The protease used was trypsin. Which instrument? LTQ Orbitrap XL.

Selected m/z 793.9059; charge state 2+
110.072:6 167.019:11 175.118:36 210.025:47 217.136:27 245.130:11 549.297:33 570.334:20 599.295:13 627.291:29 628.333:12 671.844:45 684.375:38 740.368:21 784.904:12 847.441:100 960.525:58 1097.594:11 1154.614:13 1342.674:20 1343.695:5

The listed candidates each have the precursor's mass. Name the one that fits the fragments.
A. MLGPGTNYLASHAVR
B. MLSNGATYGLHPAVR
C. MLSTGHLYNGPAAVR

C.

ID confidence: confident, 99%
Peaks accounted for: 110.072 is imm. H, 175.118 is y1, 217.136 is a2, 245.130 is b2, 549.297 is y10++, 570.334 is y6, 599.295 is a6, 627.291 is b6, 628.333 is y12++, 671.844 is y13++, 684.375 is y7, 740.368 is b7, 784.904 is precursor-H2O++, 847.441 is y8, 960.525 is y9, 1097.594 is y10, 1154.614 is y11, 1342.674 is y13